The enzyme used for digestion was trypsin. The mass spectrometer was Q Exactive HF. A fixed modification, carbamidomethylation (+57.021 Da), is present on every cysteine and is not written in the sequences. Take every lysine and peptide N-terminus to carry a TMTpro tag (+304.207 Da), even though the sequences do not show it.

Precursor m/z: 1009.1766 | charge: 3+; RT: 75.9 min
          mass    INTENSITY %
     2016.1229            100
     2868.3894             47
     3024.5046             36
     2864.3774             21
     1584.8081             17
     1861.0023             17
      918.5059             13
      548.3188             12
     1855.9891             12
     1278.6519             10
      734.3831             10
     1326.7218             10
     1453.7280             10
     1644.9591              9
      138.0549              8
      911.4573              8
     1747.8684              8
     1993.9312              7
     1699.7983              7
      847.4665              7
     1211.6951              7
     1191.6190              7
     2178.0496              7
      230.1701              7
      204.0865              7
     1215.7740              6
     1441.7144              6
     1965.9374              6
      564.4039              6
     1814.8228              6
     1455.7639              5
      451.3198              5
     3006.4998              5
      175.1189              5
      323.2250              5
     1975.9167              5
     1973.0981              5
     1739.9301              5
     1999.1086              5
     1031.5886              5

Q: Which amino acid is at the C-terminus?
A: Arginine, written R.

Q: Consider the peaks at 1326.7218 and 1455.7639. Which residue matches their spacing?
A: The two peaks differ by 129.0421; this matches glutamate (E), residue mass 129.0426.

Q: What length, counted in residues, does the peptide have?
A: 20 residues.

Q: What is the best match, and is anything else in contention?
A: VKEMDDEEYSCIALGEPLYR, probability 99%

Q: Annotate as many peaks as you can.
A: y1 = 175.1189 | y4 = 548.3188 | y6 = 734.3831 | y7 = 847.4665 | y8 = 918.5059 | y9 = 1031.5886 | y10 = 1191.6190 | y11 = 1278.6519 | y12 = 1441.7144 | y14 = 1699.7983 | y15 = 1814.8228 | b5 = 1211.6951 | b6 = 1326.7218 | b7 = 1455.7639 | b8 = 1584.8081 | b9 = 1747.8684

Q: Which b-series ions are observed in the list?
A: b5, b6, b7, b8 and b9.

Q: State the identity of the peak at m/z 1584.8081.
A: It is b8 at m/z 1584.8081: the first 8 residues (VKEMDDEE), charge 1+.

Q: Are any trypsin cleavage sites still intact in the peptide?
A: 1; cleavage was missed after K2.

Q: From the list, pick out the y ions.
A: y1, y4, y6, y7, y8, y9, y10, y11, y12, y14 and y15.